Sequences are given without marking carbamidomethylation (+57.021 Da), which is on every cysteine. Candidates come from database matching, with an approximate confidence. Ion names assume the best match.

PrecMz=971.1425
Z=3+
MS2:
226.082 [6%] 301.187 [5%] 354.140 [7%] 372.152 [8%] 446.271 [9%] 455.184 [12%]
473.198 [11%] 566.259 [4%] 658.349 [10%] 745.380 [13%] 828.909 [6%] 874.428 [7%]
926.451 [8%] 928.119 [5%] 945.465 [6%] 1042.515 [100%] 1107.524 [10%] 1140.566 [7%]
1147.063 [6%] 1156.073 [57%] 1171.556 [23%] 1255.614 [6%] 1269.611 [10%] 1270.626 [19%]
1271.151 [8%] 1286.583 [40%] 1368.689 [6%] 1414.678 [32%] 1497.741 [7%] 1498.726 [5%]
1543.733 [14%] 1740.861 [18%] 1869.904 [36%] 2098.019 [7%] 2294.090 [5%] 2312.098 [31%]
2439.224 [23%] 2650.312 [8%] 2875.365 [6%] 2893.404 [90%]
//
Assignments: 226.082 is b2-H2O | 354.140 is b3-H2O | 372.152 is b3 | 446.271 is y4 | 455.184 is b4-H2O | 473.198 is b4 | 658.349 is y6 | 745.380 is y7 | 828.909 is y15++ | 874.428 is y8 | 926.451 is b8 | 945.465 is y9 | 1042.515 is y10 | 1147.063 is y21-H2O++ | 1156.073 is y21++ | 1171.556 is y11 | 1255.614 is b11 | 1270.626 is y23++ | 1286.583 is y12 | 1368.689 is b12 | 1414.678 is y13 | 1497.741 is b13 | 1543.733 is y14 | 1740.861 is b15 | 1869.904 is b16 | 2294.090 is y21-NH3 | 2439.224 is y22 | 2650.312 is y24-H2O
Rank 1: ENQTKPDITVELEKDEPAESPDTVAR
Est. probability: 0.99
Chemical formula: C122H199N33O49
Mass error: -1.3 ppm
Share of listed intensity explained: 73%
Source protein: 3-dehydrosphinganine reductase (SMACR_06713, A0A8S8ZV99)
Organism: Sordaria macrospora
Order not shown by the fragments: E1-Q3, P6-I8, T9-E11, P21-D22, T23-R26

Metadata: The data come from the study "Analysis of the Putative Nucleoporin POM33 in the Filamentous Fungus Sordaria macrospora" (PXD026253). Organism(s): Sordaria macrospora. Sample details: material: mycelium; medium: biomalt maize medium (BMM), liquid; time: 3 days growth; extract: anti-TagRFP-T pulldown, in-gel tryptic digest. Digestion: trypsin. Measurements were performed with Q Exactive HF as the instrument. The peak lists were processed by MaxQuant, which moves fragments of known charge to their 1+ m/z.